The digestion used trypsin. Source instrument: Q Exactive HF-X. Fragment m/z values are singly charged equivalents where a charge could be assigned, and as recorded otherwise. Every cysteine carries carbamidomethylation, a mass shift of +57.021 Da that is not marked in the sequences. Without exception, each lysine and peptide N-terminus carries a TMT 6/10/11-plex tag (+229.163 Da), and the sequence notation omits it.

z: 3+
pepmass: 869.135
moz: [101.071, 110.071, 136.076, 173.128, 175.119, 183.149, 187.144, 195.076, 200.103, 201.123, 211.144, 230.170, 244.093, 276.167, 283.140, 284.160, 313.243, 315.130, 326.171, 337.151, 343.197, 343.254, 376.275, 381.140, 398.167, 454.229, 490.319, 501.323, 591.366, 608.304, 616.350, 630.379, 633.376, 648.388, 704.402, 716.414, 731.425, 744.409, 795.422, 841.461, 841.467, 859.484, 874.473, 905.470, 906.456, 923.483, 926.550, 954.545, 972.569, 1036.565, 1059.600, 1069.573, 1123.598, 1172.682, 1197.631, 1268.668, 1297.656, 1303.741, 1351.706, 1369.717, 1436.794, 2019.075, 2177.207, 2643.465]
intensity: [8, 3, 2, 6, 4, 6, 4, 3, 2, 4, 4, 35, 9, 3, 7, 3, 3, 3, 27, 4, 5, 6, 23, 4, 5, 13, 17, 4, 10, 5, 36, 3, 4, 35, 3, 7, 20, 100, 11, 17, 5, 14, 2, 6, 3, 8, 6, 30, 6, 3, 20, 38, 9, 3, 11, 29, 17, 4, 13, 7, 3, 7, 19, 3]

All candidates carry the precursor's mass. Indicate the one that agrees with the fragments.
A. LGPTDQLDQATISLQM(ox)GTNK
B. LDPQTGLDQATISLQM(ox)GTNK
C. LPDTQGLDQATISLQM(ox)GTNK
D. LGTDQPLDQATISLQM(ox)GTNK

The peptide is LGTDQPLDQATISLQM(ox)GTNK (D). Matched b and y ions: 15 for A, 15 for B, 15 for C and 18 for D.

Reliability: 99%
Ions assigned: {"b5+": 744.409, "b8+": 1069.573, "b4+": 616.350, "intact tag": 230.170, "y4+": 648.388, "b7+": 954.545, "b10+": 1268.668, "internal PLD": 326.171, "y1+": 376.275, "y5-CH4SO+": 731.425, "y8-CH4SO+": 1059.600, "b6+": 841.461, "y2+": 490.319, "y6-CH4SO+": 859.484, "internal DQPL": 454.229, "b11-H2O+": 1351.706, "y5+": 795.422, "b9+": 1197.631, "y3+": 591.366, "internal DQ": 244.093, "y8+": 1123.598, "y6+": 923.483, "imm(Q)": 101.071, "b11+": 1369.717, "a5+": 716.414, "y7-CH4SO+": 972.569, "internal PL-CO": 183.149, "b1+": 343.254, "y6-H2O+": 905.470, "internal IS-CO": 173.128, "a7+": 926.550, "internal IS": 201.123, "internal PL": 211.144, "b3+": 501.323, "y6-NH3+": 906.456, "y9-CH4SO+": 1172.682, "y7+": 1036.565, "internal DQA": 315.130, "y4-H2O+": 630.379, "internal QA": 200.103}